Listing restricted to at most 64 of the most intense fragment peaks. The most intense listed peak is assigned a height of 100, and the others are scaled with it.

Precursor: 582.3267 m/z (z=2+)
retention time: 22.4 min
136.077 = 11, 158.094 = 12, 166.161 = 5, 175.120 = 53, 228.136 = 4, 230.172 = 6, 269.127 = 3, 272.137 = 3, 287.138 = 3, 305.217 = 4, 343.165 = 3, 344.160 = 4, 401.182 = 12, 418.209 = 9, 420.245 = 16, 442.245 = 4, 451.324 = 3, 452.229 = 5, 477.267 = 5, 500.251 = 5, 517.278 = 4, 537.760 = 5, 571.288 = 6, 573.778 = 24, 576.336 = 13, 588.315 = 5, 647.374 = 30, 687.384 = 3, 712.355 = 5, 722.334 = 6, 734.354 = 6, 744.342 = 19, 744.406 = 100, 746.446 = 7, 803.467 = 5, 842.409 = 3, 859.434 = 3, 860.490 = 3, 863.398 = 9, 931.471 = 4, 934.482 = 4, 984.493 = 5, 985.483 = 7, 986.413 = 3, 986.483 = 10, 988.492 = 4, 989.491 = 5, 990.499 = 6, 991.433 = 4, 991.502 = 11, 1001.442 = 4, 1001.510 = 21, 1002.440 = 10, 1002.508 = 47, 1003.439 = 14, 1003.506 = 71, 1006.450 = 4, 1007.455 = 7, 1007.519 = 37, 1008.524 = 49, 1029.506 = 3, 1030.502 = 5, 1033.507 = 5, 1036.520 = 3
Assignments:
744.406  y8+
175.120  y1+
647.374  b4+
420.245  b1+
576.336  b3+
158.094  y1-NH3+
401.182  y4-NH3+
418.209  y4+
746.446  b5+
571.288  y6-NH3+
588.315  y6+
500.251  y5-NH3+
803.467  b6+
477.267  b2+
228.136  internal GVA
305.217  tag ion
517.278  y5+
344.160  y3-NH3+
287.138  y2-NH3+
687.384  y7+
343.165  internal VGGE
860.490  b7+
Suggested sequence: (tmtpro)-DGVAVGGER [99%]
Modifications: a TMTpro tag on the N-terminus
Elemental formula: C42[13C]7H83N13[15N]2O17
Calculated monoisotopic mass: 1162.6267 Da
Cleavages seen: 8 of 8
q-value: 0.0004
Species: Mus musculus
Precursor neutral mass: 1162.639 Da

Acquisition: Sample origin: Mus musculus. Conditions of this sample: run type: fraction series; material: neocortex; fraction: basic pH fraction 30. Cleaved with trypsin. The instrument was Orbitrap Exploris 480, and the fragmentation method was HCD.